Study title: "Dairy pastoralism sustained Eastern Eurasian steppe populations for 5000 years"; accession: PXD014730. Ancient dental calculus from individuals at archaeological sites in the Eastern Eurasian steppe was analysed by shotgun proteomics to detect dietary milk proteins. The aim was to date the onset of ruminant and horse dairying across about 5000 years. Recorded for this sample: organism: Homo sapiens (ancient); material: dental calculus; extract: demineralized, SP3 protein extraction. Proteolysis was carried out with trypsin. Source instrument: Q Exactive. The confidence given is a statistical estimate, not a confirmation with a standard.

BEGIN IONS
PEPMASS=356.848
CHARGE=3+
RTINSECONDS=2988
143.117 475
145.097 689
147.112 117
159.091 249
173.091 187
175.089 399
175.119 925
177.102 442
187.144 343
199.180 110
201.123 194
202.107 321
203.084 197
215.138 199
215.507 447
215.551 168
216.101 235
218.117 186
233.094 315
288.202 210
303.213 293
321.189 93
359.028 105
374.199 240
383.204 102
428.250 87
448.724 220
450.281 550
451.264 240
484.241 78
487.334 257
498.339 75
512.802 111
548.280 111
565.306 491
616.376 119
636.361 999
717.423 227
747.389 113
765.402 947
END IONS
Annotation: 175.119: y1 +R, 303.213: y2 +K, 450.281: y3 +F, 636.361: y4 +W, 765.402: y5 +E, 383.204: y5^2, 448.724: y6^2 +M, 484.241: y7^2 +A, 173.091: b2 +TA, 747.389: y5-H2O, 374.199: y5-H2O^2, 145.097: a2, 175.089: internal-AM-CO, 203.084: internal-AM, 159.091: W immonium
Ranked matches:
#1 TAMEWFKR, 0.99
Mods: none | Elemental formula: C49H73N13O12S | Calculated mass: 1067.5222 Da | Explained intensity: 52% | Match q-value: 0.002 | Observed mass: 1067.522 Da | Order not fixed by the main ion series: none